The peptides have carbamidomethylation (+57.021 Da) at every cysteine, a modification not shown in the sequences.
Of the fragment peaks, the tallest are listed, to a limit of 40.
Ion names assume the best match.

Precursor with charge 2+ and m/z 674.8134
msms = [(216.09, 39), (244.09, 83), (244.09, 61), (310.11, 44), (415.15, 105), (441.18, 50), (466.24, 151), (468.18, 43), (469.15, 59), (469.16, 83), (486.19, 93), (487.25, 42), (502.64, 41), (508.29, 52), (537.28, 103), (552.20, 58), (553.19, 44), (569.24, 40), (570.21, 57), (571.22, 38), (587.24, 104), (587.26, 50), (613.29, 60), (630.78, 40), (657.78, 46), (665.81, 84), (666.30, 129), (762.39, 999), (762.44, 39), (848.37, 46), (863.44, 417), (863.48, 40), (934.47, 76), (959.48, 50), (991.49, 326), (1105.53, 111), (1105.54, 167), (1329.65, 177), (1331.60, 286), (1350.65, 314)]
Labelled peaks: a2 (216.09), b2 (244.09), b4 (415.15), y3 (466.24), b5-H2O (468.18), b5-NH3 (469.16), b5 (486.19), y9-H2O++ (487.25), y4 (537.28), b6-H2O (569.24), b6-NH3 (570.21), b6 (587.24), precursor-H2O++ (665.81), precursor-NH3++ (666.30), y6 (762.39), y7 (863.44), y8 (934.47), y9 (991.49), y10 (1105.54)
Likeliest peptide: DQNGATPQAYQR
ID confidence: 0.99
Modifications: none; Formula: C55H85N19O21; Monoisotopic mass: 1347.6167 Da; Intensity explained: 64%; Bond coverage: 7 of 11; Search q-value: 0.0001; Taxon: Caulobacter vibrioides; Observed mass: 1347.612 Da

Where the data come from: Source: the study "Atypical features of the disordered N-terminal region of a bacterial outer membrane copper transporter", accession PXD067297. The specimen is from Caulobacter vibrioides NA1000. Conditions of this sample: strain: NA1000; medium: PYE. Protease: trypsin. The peptides were measured on timsTOF Pro.